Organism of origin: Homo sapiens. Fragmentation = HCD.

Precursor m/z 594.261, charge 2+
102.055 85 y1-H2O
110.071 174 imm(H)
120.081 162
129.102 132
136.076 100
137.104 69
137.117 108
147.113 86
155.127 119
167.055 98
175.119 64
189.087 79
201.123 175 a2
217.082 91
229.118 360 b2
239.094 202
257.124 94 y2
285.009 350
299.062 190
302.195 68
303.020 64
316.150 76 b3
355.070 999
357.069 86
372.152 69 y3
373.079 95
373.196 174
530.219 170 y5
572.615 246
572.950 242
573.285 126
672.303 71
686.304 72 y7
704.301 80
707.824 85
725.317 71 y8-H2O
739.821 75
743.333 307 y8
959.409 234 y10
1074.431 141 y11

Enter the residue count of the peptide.
12 amino acid residues.

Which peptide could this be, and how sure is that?
* IDSEGGVSAN[Deamidated]HT - high, 99%

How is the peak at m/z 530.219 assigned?
m/z: 530.219 | Ion: y5 | Description: the last 5 residues (SANHT), charge 1+

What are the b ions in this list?
b2 and b3.

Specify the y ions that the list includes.
y2, y3, y5, y7, y8, y10 and y11.